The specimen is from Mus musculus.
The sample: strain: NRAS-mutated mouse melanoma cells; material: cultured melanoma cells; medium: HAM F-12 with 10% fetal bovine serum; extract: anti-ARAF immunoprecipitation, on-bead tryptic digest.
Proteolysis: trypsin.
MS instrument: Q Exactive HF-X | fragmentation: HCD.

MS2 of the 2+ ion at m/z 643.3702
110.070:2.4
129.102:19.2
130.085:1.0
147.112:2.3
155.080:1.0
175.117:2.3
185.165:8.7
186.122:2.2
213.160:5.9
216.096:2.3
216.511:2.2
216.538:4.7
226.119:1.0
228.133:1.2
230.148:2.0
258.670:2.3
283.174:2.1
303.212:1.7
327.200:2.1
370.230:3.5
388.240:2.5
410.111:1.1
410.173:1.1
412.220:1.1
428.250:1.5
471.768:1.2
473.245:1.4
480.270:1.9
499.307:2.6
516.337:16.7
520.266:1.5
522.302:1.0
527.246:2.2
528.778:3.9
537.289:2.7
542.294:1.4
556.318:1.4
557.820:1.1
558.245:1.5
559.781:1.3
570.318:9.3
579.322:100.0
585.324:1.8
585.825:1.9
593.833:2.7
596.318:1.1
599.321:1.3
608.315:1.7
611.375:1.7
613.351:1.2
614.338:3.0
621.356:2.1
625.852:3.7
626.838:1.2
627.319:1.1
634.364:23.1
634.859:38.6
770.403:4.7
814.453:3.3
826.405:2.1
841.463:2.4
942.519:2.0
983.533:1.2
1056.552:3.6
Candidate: VLNTNIDGRRK
Est. probability: 0.99
Modifications: none
Calculated mass: 1284.7262 Da
Stretches of unproven order: I6-D7, G8-R9
Fragment ions: [(634.86, "parent-NH3++"), (634.36, "parent-H2O++"), (129.10, "y1-H2O"), (516.34, "y4"), (570.32, "b10++"), (185.17, "a2"), (213.16, "b2"), (770.40, "b7"), (528.78, "y9-NH3++"), (1056.55, "y9-NH3"), (370.23, "int. GRR"), (614.34, "y5-NH3"), (593.83, "y10++"), (537.29, "y9++"), (499.31, "y4-NH3"), (841.46, "y7-NH3"), (147.11, "y1"), (216.10, "int. NT"), (327.20, "b3"), (942.52, "y8-NH3"), (480.27, "y8++"), (585.83, "y10-NH3++ isotope"), (585.32, "y10-NH3++"), (303.21, "y2"), (428.25, "b4"), (542.29, "b5"), (228.13, "int. LN"), (983.53, "b9"), (613.35, "y5-H2O"), (471.77, "y8-NH3++"), (130.09, "y1-NH3")]